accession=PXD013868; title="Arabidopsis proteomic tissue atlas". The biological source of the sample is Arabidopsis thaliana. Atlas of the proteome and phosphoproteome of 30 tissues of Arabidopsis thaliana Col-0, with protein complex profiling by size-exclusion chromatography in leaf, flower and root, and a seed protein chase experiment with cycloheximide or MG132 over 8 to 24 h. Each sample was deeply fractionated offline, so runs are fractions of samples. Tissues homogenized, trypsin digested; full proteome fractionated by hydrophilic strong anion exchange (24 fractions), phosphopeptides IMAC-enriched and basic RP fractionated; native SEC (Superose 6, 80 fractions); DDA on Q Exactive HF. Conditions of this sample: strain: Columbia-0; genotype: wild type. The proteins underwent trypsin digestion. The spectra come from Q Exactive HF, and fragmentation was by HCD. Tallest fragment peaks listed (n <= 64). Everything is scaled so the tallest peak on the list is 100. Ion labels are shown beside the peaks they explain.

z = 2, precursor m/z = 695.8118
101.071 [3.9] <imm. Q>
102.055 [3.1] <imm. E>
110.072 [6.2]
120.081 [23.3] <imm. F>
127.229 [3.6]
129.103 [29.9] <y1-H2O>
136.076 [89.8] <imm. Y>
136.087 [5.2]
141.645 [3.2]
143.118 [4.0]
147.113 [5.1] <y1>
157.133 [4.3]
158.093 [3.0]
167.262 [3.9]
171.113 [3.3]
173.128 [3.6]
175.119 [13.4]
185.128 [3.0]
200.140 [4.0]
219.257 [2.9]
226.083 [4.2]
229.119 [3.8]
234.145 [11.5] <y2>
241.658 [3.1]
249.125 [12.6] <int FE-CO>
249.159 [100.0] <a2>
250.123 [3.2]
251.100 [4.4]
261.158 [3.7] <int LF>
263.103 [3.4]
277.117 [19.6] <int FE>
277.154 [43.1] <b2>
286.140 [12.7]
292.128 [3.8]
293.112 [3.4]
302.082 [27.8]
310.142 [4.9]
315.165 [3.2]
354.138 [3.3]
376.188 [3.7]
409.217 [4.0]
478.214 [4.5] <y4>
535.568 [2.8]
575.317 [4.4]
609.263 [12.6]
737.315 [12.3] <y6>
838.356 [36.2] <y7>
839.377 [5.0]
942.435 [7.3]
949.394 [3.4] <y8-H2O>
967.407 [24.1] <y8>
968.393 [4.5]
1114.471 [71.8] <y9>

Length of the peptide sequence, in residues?
11 amino acid residues.

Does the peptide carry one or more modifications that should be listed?
No.

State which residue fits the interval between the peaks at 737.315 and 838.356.
It works out to 101.041, which fits threonine (T) (residue mass 101.048).

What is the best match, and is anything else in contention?
#1 YLFETQMDESK (99%)

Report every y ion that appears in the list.
y1, y2, y4, y6, y7, y8 and y9.

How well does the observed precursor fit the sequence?
m/z (calc) = 695.8134; error = -2.3 ppm.